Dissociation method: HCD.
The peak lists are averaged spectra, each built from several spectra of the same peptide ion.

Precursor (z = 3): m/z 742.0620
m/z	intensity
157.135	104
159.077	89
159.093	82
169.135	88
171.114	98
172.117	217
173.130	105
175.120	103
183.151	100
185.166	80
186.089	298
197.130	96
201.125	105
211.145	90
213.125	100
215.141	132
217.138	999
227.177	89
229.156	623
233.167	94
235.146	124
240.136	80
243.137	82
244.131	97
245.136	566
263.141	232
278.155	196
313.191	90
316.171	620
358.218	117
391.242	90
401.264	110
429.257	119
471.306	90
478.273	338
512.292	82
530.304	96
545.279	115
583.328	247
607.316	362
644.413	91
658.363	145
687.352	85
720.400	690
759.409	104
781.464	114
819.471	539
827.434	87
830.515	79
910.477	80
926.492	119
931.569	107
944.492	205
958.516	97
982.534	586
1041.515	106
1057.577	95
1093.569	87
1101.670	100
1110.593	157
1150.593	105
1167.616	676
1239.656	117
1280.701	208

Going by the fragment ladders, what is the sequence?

Precursor m/z 742.0620, charge 3+, neutral mass 2223.164 Da.

y ions in order from the C-terminus, measured from water plus a proton (19.018):
y2 278.155: +259.137 = possibly K + M (order not shown)
y3 391.242: +113.087 = L/I
y4 478.273: +87.031 = S
y5 607.316: +129.043 = E
y6 720.400: +113.084 = L/I
y7 819.471: +99.071 = V
y8 982.534: +163.063 = Y
y9 1110.593: +128.059 = Q
y10 1167.616: +57.023 = G
y11 1280.701: +113.085 = L/I
From the last y ion to the whole peptide (MH+): 943.47 = an unresolved gap

From a start of one proton (1.007), the b ions read from the N-terminal end:
b2 245.136: +244.129 = possibly F + P, or L/I + M (order not shown)
b3 316.171: +71.035 = A
b4 429.257: +113.086 = L/I
b5 530.304: +101.047 = T
b ion 658.363: +128.059 = possibly Q, or A + G (order not shown)
b ion 759.409: +101.046 = T
b ion 944.492: +185.083 = possibly A + N, or G + Q (order not shown)
b ion 1057.577: +113.085 = L/I

These steps get as far as [gap 244.129]ALT[gap 128.059]T[gap 185.083]LGQYVLESL[gap 259.137], leaving the gaps open. I and L are not distinguished.

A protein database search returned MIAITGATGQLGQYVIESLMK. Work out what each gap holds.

244.129: MI, 244.125 by calculation
128.059: GA, 128.059 by calculation
185.083: GQ, 185.080 by calculation
259.137: MK, 259.135 by calculation
Whole peptide: calculated 2223.164 Da, measured 2223.164.

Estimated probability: 0.99
Labelled peaks:
- int. TG, 159.077
- int. LG, 171.114
- int. SL-CO, 173.130
- int. GQ, 186.089
- int. IT-H2O, 197.130
- int. SL, 201.125
- int. IT, 215.141
- a2, 217.138
- int. YV-CO, 235.146
- int. IE, 243.137
- b2, 245.136
- int. YV, 263.141
- y2, 278.155
- b3, 316.171
- y3, 391.242
- a4, 401.264
- b4, 429.257
- y4, 478.273
- b5-H2O, 512.292
- b5, 530.304
- y5, 607.316
- b7, 658.363
- y6, 720.400
- b8, 759.409
- y7, 819.471
- b10, 944.492
- y8, 982.534
- b11, 1057.577
- y9-NH3, 1093.569
- y9, 1110.593
- y10-NH3, 1150.593
- y10, 1167.616
- y11, 1280.701